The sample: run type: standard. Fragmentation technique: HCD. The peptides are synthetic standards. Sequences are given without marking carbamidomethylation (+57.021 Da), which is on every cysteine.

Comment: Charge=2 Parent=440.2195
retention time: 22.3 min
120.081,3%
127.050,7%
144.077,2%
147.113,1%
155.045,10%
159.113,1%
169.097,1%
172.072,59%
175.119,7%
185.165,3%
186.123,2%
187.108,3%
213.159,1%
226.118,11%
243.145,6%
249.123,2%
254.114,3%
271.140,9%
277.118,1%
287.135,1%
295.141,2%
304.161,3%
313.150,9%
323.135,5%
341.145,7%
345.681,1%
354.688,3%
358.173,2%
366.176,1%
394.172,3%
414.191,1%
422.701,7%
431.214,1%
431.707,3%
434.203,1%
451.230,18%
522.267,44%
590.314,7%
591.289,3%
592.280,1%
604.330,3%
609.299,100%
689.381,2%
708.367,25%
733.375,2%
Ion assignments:
175.119 y(1)+ +R
304.161 y(2)+ +E
451.230 y(3)+ +F
522.267 y(4)+ +A
609.299 y(5)+ +S
708.367 y(6)+ +V
354.688 y(6)++
172.072 b(2)+ +GN
271.140 b(3)+ +V
358.173 b(4)+ +S
287.135 y(2)-NH3+
434.203 y(3)-NH3+
591.289 y(5)-H2O+
345.681 y(6)-H2O++
155.045 b(2)-NH3+
254.114 b(3)-NH3+
341.145 b(4)-NH3+
144.077 a(2)+
243.145 a(3)+
431.214 p-H2O++
431.707 p-NH3++
159.113 internal-VS-CO
169.097 internal-VS-H2O
187.108 internal-VS
249.123 internal-FE-CO
277.118 internal-FE
120.081 Imm-F
Top candidate: GNVSAFER
Reliability: firm
Modified residues: none
Chemical formula: C37H58N12O13
Precursor mass error: -0.2 ppm
Bonds covered: 6 of 7
Neutral mass: 878.424 Da
Residues whose order the peaks leave open: G1-N2